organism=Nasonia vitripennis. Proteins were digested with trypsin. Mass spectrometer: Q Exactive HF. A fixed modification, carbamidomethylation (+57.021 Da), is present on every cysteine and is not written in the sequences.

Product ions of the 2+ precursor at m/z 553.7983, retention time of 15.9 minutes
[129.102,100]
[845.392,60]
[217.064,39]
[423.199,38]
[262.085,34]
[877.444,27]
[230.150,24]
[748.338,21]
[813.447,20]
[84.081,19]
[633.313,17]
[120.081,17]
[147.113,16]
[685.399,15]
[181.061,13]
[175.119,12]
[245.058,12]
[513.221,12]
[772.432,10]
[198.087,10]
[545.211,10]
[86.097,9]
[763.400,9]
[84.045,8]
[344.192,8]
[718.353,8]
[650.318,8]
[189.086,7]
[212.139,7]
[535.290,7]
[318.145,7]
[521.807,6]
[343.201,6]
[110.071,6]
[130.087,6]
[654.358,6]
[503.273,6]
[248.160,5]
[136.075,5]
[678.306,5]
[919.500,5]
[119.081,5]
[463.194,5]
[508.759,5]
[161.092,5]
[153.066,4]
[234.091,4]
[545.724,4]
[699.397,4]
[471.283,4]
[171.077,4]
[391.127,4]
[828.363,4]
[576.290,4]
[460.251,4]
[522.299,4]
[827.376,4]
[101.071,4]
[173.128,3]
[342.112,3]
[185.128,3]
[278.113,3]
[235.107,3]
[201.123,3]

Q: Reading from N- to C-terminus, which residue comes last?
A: Lysine, written K.

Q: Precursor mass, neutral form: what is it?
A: The value is 1105.582 Da, the product of (m/z − 1.00728) and 2.

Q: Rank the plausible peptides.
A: {"TKNLDQM[Oxidation]LK": "almost certain"}

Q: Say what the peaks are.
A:
- y1, 147.113
- y4, 535.290
- y5, 650.318
- y6, 763.400
- y7, 877.444
- y8^2, 503.273
- b2, 230.150
- b3, 344.192
- y1-H2O, 129.102
- y1-NH3, 130.087
- y7-CH4SO, 813.447
- b2-H2O, 212.139
- Q-NH3 immonium, 84.045
- K-NH3 immonium, 84.081
- L/I immonium, 86.097
- Q immonium, 101.071

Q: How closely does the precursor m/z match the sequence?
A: With a calculated m/z of 553.7973, the error comes to +1.7 ppm.

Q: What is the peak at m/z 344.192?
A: The peak at m/z 344.192 is the ion b3, which here means the first 3 residues (TKN), charge 1+.

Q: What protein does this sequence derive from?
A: Failed axon connections (A0A7M7HDJ2), residues 218 to 226 (not unique: other genes encoding it, 1).

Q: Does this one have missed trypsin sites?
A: Cleavage did not occur after K2; the total is 1.